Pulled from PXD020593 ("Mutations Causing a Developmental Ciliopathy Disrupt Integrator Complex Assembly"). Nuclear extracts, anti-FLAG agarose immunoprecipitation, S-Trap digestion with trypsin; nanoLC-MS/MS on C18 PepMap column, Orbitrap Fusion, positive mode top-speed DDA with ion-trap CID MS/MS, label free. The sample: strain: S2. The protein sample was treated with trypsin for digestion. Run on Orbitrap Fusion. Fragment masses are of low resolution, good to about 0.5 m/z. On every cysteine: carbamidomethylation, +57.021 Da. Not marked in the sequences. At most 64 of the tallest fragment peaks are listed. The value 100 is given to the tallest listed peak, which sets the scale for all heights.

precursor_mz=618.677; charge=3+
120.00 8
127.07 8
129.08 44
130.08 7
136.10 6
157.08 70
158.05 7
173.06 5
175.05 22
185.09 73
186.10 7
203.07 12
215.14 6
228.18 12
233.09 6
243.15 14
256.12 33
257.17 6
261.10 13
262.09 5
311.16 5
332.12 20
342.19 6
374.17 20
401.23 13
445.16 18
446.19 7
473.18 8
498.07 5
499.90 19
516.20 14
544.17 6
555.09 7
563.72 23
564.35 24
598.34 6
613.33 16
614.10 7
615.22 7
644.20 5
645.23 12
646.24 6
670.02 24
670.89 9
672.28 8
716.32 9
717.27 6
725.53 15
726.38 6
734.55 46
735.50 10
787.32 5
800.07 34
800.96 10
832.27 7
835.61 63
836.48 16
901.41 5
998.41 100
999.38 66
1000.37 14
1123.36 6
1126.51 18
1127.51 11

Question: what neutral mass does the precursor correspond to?
From (m/z − 1.00728) × 3 we get 1853.009 Da.

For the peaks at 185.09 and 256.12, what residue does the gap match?
The spacing comes out at 71.03. That corresponds to alanine (A), residue mass 71.04.

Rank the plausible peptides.
ALAMELVKPNAAEDLLR 99%

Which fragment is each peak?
{"y1": 175.05, "y3": 401.23, "y5": 645.23, "y6": 716.32, "y7": 787.32, "y8": 901.41, "y9": 998.41, "y9²⁺": 499.90, "y10": 1126.51, "y10²⁺": 563.72, "y11²⁺": 613.33, "y13²⁺": 734.55, "y14²⁺": 800.07, "y15²⁺": 835.61, "b2": 185.09, "b3": 256.12, "y13-H2O²⁺": 725.53, "a3": 228.18, "a2 or y1-H2O": 157.08, "y4 or b5": 516.20, "y12²⁺ or b13²⁺": 670.02, "y5+i": 646.24, "y6+i": 717.27, "y9+i": 999.38, "y10+i": 1127.51}

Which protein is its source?
Uncharacterized protein CG7065 (CG7065, Q7YZA2, Drosophila melanogaster), residues 627 to 643.